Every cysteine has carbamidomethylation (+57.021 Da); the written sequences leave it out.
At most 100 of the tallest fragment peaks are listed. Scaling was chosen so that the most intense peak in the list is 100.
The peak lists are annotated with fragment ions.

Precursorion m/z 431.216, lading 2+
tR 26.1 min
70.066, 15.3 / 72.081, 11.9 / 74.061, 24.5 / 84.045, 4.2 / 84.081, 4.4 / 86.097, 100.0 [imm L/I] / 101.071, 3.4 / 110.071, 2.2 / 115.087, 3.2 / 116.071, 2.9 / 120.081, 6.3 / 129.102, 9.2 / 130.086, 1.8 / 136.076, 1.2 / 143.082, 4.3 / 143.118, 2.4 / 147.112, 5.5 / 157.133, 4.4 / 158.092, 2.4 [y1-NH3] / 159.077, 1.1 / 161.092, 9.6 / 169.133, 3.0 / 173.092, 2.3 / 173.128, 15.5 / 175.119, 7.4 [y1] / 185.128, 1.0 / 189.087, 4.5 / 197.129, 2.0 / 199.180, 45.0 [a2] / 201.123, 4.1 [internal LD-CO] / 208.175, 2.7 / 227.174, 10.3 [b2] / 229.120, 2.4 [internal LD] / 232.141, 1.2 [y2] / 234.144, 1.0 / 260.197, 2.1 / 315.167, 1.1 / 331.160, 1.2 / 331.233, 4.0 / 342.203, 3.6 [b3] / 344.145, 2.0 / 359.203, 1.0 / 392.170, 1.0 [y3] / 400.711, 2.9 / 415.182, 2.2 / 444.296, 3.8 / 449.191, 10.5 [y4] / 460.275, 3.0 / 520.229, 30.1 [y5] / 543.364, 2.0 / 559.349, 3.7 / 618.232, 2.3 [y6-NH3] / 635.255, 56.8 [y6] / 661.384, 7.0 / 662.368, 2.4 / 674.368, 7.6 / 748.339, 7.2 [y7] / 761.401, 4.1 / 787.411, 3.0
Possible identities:
1. LLDAGCGR (prob. 99%)
PTMs: only the fixed ones | Chemical formula: C34H60N12O12S | Calculated mass: 860.4174 Da | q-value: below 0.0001 | From protein: Methyltransferase (RAM_16485, A0A9R0NWE2) | Neutral mass: 860.417 Da | Order taken from the database: none
Likely interfering peptide: TSDVEALK (2+, m/z 431.73): y1 147.112; b2 189.087; y2 260.197; y3 331.233; y4 460.275; y6 674.368; y7 761.401

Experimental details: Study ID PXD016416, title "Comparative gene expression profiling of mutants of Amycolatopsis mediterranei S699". The sample originates from Amycolatopsis mediterranei S699. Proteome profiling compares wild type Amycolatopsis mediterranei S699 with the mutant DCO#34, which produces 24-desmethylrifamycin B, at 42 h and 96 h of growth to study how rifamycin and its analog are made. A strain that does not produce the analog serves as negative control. Sample details: material: cells. Digestion protease: trypsin. Data acquired on Q Exactive.